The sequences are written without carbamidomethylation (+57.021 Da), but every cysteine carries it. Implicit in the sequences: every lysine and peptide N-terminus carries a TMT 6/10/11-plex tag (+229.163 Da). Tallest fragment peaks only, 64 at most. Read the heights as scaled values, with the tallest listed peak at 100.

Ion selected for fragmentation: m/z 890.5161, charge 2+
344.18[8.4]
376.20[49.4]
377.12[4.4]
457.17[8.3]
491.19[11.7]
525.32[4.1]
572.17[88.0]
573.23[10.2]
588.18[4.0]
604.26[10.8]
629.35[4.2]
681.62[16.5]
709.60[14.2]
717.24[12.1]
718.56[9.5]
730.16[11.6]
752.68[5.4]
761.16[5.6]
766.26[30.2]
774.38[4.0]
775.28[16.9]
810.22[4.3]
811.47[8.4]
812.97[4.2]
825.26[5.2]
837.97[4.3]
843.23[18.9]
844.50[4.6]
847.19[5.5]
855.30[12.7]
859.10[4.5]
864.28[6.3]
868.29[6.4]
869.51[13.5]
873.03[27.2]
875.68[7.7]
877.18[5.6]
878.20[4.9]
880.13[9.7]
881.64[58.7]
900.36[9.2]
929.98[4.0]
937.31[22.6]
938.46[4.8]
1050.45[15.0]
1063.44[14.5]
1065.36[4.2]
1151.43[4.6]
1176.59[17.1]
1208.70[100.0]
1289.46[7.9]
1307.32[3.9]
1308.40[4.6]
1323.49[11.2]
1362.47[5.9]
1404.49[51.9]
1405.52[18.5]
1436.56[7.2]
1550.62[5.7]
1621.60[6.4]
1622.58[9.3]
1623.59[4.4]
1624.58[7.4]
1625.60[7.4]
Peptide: NLDGTLGYLLDK
Reliability: 0.99
Mods: only the fixed ones | Formula: C75[13C]8H136N16[15N]2O24 | Monoisotopic mass: 1779.0184 Da | Mass error: -0.4 ppm | Neutral mass: 1779.018 Da | Order not fixed by the main ion series: none
Annotated peaks:
- y9, 1208.70
- b3, 572.17
- prec-H2O²⁺, 881.64
- b11, 1404.49
- y1, 376.20
- y6, 937.31
- b6, 843.23
- b11 isotope, 1405.52
- b9, 1176.59
- y7, 1050.45
- b8, 1063.44
- y4, 717.24
- y2, 491.19
- b5, 730.16
- y10, 1323.49
- y3, 604.26
- b3 isotope, 573.23
- y5, 880.13
- b7, 900.36
- b1, 344.18
- b2, 457.17
- b10, 1289.46
- y11, 1436.56
- b6-H2O, 825.26
- y6 isotope, 938.46
- y8, 1151.43
- y1 isotope, 377.12
- b4, 629.35

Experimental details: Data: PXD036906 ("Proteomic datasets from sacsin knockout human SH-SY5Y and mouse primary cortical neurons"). The sample was taken from Mus musculus. Enzyme: trypsin. Fragmentation type: CID. Fragments were measured at unit resolution, so match them within 0.5 m/z.